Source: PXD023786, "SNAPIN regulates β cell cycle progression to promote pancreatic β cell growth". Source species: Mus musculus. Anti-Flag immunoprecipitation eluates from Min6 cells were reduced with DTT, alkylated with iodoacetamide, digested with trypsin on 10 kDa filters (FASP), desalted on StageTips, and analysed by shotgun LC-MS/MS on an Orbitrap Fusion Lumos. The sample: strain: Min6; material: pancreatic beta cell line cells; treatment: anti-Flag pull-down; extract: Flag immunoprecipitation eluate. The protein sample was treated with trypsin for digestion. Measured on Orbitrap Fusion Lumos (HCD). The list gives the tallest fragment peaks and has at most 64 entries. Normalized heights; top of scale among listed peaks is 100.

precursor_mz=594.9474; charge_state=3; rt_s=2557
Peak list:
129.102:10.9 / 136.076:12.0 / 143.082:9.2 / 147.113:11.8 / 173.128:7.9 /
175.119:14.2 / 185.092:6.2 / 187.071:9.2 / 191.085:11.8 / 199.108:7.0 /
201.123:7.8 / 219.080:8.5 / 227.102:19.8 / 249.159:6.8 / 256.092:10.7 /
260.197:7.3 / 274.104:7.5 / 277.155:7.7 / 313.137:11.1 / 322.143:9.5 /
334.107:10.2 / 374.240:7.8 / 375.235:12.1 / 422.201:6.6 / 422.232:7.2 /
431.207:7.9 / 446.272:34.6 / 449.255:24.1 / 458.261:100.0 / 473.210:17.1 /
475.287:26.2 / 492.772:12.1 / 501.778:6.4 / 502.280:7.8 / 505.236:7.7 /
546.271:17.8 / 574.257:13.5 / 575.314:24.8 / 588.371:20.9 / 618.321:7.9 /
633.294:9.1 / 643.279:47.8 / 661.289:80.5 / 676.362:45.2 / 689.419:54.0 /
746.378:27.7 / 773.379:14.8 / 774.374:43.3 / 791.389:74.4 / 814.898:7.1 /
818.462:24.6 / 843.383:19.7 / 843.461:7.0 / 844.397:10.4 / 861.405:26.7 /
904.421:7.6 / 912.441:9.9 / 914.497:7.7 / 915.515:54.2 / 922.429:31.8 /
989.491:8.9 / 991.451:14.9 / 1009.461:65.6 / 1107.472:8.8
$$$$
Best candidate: RGSGDTSISMDTEASIR
ID confidence: very strong, 99%
Monoisotopic mass: 1781.8214 Da
Mass error: -0.6 ppm
Bond coverage: 11 of 16
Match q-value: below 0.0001
Species: Mus musculus
Order not fixed by the main ion series: R1-D5, S15-I16
Peak annotations: 173.13: int SI-CO, 175.12: y1, 191.09: int SM-CO, 201.12: int SI, 219.08: int SM, 322.14: b7-H2O^2, 334.11: int SMD, 375.24: y3, 422.20: b9-H2O^2, 431.21: b9^2, 446.27: y4, 473.21: b5, 505.24: y9^2, 574.26: b6, 575.31: y5, 633.29: a7, 643.28: b7-H2O, 661.29: b7, 676.36: y6, 746.38: a8, 773.38: y7-H2O, 774.37: b8, 791.39: y7, 861.41: b9, 904.42: y8-H2O, 922.43: y8, 991.45: y9-H2O, 1009.46: y9, 1107.47: b11
Probably mixed in: EGSPETLTNLK [z=2] - 147.11: y1, 187.07: b2, 260.20: y2, 274.10: b3, 374.24: y3, 475.29: y4, 588.37: y5, 689.42: y6, 818.46: y7, 915.52: y8